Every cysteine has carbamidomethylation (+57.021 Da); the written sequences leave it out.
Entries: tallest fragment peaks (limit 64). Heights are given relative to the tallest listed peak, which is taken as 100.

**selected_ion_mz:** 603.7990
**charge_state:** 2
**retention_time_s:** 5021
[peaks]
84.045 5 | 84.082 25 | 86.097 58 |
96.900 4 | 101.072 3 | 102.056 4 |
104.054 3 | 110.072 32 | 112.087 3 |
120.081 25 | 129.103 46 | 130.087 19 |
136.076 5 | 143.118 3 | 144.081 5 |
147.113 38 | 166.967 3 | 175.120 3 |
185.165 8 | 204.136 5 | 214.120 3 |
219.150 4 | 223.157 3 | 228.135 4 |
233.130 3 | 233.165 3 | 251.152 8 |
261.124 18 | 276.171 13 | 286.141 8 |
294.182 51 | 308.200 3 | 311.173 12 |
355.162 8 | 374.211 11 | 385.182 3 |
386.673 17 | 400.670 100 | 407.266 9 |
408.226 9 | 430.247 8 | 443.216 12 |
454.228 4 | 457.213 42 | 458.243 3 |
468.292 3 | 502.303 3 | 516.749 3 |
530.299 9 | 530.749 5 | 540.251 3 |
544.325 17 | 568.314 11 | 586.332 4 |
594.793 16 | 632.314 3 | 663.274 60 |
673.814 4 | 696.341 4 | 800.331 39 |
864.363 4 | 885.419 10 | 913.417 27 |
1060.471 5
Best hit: [+42.0106]-ARDYDHLFK [secure, 98%]
Precursor mass error: +0.4 ppm | Matched intensity: 74% | Bond coverage: 5 of 8 | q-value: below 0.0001 | Protein: Ras-related protein Rab-35 (Rab35, Q6PHN9)
Identified fragments: 400.670 = b6 2+ | 663.274 = b5 | 86.097 = imm. L/I | 294.182 = y2 | 129.103 = y1-H2O | 457.213 = b7 2+ | 800.331 = b6 | 147.113 = y1 | 110.072 = imm. H | 913.417 = b7 | 120.081 = imm. F | 84.082 = imm. K-NH3 | 130.087 = y1-NH3 | 544.325 = y4 | 594.793 = precursor-H2O 2+ | 276.171 = y2-H2O | 885.419 = a7 | 407.266 = y3 | 251.152 = internal-HL | 136.076 = imm. Y | 530.749 = b8 2+ | 112.087 = imm. R-NH3 | 223.157 = internal-HL-CO | 385.182 = b3

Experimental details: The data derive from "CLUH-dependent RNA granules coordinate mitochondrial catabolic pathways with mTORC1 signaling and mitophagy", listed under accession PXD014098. In terms of species, the sample is from Mus musculus. Sample conditions: material: primary hepatocytes; genotype: liver-specific Cluh knockout. Peptides were generated by digestion with trypsin. Precursors were fragmented using HCD; instrument: Q Exactive.